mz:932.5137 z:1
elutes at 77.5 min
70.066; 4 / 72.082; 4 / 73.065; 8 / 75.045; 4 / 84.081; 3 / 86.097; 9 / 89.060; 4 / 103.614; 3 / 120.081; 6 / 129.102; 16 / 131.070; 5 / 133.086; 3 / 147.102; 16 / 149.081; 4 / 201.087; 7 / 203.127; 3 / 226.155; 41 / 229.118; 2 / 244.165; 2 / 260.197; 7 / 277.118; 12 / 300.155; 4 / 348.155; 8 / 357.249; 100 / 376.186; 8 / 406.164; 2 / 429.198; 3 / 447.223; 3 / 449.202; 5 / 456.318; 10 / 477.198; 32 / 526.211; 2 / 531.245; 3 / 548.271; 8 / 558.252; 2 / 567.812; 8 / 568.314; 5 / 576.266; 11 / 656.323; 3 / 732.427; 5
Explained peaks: Imm-P 70.066, Imm-V 72.082, Imm-K-NH3 84.081, Imm-L/I 86.097, Imm-F 120.081, b2 201.087, int PK 226.155, int EV 229.118, y2 260.197, int EF 277.118, b3 348.155, y3 357.249, int FEV 376.186, a4 449.202, y4 456.318, b4 477.198, a5 548.271, b5-H2O 558.252, b5 576.266, y6 732.427
Possible sequences: {"AEFEVPKL": "99%"}
Modifications: none
Formula: C44H69N9O13
Calculated monoisotopic mass: 931.5015 Da
Mass error: +5.3 ppm
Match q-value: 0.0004
Protein match: F-box/WD repeat-containing protein 8 (FBXW8, Q8N3Y1)
Taxon: Homo sapiens
Observed mass: 931.506 Da
Residues whose order the peaks leave open: A1-E2, K7-L8

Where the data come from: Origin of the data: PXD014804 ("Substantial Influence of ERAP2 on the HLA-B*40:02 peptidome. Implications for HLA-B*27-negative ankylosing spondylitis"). The biological source of the sample is Homo sapiens. Conditions of this sample: strain: HMy2.C1R transfected with HLA-B*40:02; material: B lymphoblastoid cells; extract: HLA class I-bound peptides (W6/32 immunoaffinity, acid elution). Enzyme: none (no digestion step). The instrument in this experiment was Q Exactive; ions were fragmented by HCD.